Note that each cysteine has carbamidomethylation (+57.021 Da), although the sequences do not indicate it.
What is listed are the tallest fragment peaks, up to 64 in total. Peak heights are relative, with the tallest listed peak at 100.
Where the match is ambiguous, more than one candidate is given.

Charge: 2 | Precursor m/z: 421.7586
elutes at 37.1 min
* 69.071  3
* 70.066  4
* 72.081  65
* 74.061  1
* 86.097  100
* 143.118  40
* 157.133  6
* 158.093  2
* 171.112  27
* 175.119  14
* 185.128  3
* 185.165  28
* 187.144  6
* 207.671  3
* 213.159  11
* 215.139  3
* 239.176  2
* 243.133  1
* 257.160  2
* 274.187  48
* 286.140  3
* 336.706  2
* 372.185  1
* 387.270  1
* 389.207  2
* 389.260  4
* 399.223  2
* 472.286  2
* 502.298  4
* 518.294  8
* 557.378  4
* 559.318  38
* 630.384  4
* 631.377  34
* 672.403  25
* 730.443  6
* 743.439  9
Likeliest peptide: VAIGLDVR - almost certain
Modified residues: none
Elemental formula: C37H67N11O11
Error: +0.6 ppm
Intensity explained: 75%
Cleavages seen: 6 of 7
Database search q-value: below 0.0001
Protein match: 1-(5-phosphoribosyl)-5-[(5-phosphoribosylamino)methylideneamino] imidazole-4-carboxamide isomerase (hisA, A0A9R0NUA8)
Protein's organism: Amycolatopsis mediterranei
Marked peaks:
imm. L/I 86.097
imm. V 72.081
y2 274.187
a2 143.118
y5 559.318
b2 171.112
y6 672.403
y1 175.119
y7 743.439
int(AI-CO) 157.133
y4 502.298
int(GLD) 286.140
int(AI) 185.128
y6^2 336.706
y2-NH3 257.160
int(IGLD) 399.223
y1-NH3 158.093
y3-NH3 372.185

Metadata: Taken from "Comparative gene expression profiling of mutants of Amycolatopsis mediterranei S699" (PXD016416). Sample source (organism): Amycolatopsis mediterranei S699. The peptides come from proteins digested with trypsin. These spectra were measured on Q Exactive.